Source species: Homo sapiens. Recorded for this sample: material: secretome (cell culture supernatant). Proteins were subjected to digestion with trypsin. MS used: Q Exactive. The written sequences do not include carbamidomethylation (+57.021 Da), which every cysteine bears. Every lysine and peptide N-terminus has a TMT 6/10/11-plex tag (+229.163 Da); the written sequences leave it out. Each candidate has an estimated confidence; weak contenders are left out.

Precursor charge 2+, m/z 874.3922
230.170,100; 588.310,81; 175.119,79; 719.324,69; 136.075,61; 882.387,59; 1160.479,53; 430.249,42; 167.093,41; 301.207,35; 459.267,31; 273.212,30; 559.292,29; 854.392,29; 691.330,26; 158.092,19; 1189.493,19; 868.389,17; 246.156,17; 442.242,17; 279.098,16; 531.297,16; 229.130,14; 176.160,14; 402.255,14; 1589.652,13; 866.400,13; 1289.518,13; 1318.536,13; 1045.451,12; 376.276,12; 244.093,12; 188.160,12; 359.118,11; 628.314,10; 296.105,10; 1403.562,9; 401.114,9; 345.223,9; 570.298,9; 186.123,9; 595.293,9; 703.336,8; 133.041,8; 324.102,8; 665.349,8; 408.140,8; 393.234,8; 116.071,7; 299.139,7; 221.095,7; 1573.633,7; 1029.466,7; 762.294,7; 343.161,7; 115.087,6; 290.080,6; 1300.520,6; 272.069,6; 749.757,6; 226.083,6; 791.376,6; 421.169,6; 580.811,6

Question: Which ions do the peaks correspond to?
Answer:
| m/z | ion |
|---|---|
| 175.119 | y1 |
| 246.156 | y2 |
| 345.223 | y3 |
| 459.267 | y4 |
| 588.310 | y5 |
| 703.336 | y6 |
| 866.400 | y7 |
| 1029.466 | y8 |
| 1189.493 | y9 |
| 1318.536 | y10 |
| 301.207 | b1 |
| 430.249 | b2 |
| 559.292 | b3 |
| 719.324 | b4 |
| 882.387 | b5 |
| 1045.451 | b6 |
| 1160.479 | b7 |
| 1289.518 | b8 |
| 1403.562 | b9 |
| 158.092 | y1-17 |
| 229.130 | y2-17 |
| 442.242 | y4-17 |
| 570.298 | y5-18 |
| 1300.520 | y10-18 |
| 273.212 | a1 |
| 402.255 | a2 |
| 531.297 | a3 |
| 691.330 | a4 |
| 854.392 | a5 |
| 226.083 | internal EN-18 |
| 244.093 | internal EN |
| 272.069 | internal EC-18 |
| 279.098 | internal YD |
| 290.080 | internal EC |
| 296.105 | internal CY-28 |
| 324.102 | internal CY |
| 343.161 | internal ENV |
| 359.118 | internal DEN |
| 408.140 | internal YDE |
| 133.041 | C(cam) immonium |
| 136.075 | Y immonium |
| 230.170 | intact tag |

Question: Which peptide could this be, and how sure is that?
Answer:
1. AEECYYDENVAR, probability 0.99

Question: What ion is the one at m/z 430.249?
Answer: m/z 430.249 = b2; the first 2 residues (AE), charge 1+.

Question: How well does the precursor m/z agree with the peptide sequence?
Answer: The error is -1.3 ppm relative to the theoretical m/z of 874.3934.